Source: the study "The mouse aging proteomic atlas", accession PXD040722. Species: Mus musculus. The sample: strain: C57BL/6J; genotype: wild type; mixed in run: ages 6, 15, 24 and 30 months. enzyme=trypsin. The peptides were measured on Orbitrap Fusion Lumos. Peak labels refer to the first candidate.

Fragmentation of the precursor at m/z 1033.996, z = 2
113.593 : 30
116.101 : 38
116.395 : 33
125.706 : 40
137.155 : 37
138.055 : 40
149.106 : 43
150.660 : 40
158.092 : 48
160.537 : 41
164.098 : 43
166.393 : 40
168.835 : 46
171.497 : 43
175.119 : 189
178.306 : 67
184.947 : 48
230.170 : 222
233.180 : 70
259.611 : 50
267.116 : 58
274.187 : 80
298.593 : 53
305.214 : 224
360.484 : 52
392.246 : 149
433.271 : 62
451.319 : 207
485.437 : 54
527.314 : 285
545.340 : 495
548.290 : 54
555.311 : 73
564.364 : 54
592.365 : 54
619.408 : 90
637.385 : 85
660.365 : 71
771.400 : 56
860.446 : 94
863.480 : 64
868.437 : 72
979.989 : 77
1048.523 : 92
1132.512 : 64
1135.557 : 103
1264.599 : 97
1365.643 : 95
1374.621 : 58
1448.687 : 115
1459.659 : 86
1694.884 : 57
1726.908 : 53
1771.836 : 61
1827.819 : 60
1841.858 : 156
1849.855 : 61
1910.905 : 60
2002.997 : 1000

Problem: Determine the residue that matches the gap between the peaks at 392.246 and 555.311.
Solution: Here the gap is 163.065, a match for tyrosine (Y) with its residue mass of 163.063.

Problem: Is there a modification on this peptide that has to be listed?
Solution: Yes. To report: a TMTpro tag on the N-terminus and oxidation on M3.

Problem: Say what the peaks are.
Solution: y5 = 545.340, a2 = 527.314, intact tag = 305.214, y1 = 175.119, b1 = 392.246, y14-CH4SO = 1448.687, y11 = 1135.557, y12 = 1264.599, y13 = 1365.643, y8 = 860.446, y10 = 1048.523, y2 = 274.187, b2 = 555.311, b5-CH4SO = 868.437, y6 = 660.365, y7-H2O = 771.400, y1-NH3 = 158.092

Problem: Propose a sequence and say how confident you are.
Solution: (tmtpro)-SYM(ox)TESSTAEDALSVR [99%]

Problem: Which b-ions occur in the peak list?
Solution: b1 and b2.

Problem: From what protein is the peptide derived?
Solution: NHS-like protein 3 (Nhsl3, A2A7S8), residues 112 to 127.